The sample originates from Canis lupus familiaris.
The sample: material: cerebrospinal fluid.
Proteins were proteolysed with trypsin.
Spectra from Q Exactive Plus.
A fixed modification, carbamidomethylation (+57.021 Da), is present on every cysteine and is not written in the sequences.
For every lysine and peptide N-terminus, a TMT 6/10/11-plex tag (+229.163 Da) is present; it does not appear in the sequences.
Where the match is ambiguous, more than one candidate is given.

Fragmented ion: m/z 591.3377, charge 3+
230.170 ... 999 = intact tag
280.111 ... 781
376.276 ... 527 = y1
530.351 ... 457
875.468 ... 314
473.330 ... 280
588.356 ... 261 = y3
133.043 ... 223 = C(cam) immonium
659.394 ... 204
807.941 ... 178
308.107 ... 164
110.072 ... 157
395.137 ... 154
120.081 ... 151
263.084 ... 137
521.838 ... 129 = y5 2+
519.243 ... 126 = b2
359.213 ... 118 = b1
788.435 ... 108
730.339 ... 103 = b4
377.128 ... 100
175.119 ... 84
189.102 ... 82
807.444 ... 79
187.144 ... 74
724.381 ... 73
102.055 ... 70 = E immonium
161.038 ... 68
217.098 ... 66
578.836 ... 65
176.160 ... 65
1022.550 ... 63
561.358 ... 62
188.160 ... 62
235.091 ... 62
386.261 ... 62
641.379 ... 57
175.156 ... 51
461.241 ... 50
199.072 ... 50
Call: ECPNPKPDK
Certainty: 0.98
Could also be: none in contention
Modified residues: only the fixed ones; Formula: C69[13C]12H133N16[15N]3O22S; Theoretical neutral mass: 1770.9907 Da; Precursor error: +0.3 ppm; Matched intensity: 37%; Precursor neutral mass: 1770.991 Da